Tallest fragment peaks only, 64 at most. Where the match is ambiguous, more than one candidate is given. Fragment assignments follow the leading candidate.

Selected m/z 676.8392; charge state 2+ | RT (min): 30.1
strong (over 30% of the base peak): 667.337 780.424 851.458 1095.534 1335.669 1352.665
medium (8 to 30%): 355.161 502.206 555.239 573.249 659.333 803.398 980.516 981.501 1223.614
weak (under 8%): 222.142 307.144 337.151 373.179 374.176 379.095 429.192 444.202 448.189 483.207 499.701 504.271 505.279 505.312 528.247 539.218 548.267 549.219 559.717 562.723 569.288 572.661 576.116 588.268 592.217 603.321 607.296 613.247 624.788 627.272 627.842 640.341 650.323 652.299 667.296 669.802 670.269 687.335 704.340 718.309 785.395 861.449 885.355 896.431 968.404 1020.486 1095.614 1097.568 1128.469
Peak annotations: 355.16 b3-H2O; 373.18 b3; 502.21 b4; 504.27 y4; 548.27 y9^2; 555.24 b5-H2O; 573.25 b5; 603.32 y10-H2O^2; 650.32 y5-NH3; 667.34 y5; 780.42 y6; 851.46 y7; 980.52 y8; 1095.53 y9; 1223.61 y10; 1352.67 parent
Suggested sequence: EKDEAIYSEIR - 0.99
Mods: none | Chemical formula: C58H93N15O22 | Monoisotopic mass: 1351.6620 Da | Mass error: +1.4 ppm | Bond coverage: 7 of 10 | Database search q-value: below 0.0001 | Order not shown by the fragments: S8-R11

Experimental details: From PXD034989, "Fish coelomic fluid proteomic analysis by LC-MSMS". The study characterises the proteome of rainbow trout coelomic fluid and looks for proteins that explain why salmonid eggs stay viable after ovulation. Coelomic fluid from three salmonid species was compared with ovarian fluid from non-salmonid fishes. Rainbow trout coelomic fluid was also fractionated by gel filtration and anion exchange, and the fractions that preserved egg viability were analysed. Proteins were digested with trypsin. The mass spectrometer used for acquisition was timsTOF Pro.